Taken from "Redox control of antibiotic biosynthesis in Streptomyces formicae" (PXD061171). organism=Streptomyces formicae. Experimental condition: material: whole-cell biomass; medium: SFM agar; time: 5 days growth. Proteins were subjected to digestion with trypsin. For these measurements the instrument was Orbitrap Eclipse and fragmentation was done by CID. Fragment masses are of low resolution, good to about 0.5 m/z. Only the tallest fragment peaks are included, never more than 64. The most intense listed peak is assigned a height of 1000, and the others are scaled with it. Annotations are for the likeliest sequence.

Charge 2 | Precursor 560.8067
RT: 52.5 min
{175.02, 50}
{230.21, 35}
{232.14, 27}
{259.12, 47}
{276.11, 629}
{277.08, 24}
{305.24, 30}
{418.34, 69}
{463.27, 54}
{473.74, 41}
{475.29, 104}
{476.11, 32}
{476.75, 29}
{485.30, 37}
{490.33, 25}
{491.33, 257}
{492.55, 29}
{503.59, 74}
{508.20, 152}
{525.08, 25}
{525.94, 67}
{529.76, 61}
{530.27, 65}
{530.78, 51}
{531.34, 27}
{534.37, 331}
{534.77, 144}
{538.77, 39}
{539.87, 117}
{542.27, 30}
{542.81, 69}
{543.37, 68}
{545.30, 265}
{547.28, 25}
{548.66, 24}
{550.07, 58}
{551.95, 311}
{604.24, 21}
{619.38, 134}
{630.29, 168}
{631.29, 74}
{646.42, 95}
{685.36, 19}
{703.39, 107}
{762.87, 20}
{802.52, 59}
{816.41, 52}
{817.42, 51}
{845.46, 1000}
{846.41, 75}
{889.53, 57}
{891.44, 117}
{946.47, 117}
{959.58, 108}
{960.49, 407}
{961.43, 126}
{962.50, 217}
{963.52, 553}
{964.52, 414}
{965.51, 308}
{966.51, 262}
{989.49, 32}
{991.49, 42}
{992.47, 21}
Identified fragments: 175.02 [y(1)+], 276.11 [y(2)+], 630.29 [y(6)+], 491.33 [b(1)+], 619.38 [b(3)+], 845.46 [b(5)+], 946.47 [b(6)+], 259.12 [y(2)-NH3+], 485.30 [y(4)-NH3+], 542.27 [y(5)-NH3+], 545.30 [b(2)-NH3+], 463.27 [a(1)+], 534.37 [a(2)+], 551.95 [precursor-H2O++], 631.29 [y(6)+ iso1], 846.41 [b(5)+ iso1]
Candidate: (+304.21)-WAGPETR
Confidence: probable, 85%
Chemical formula: C44[13C]7H78N12[15N]2O14 | Precursor error: -0.8 ppm | Share of listed intensity explained: 44% | Cleavages seen: 4 of 6 | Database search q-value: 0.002 | Order not shown by the fragments: A2-G3, P4-E5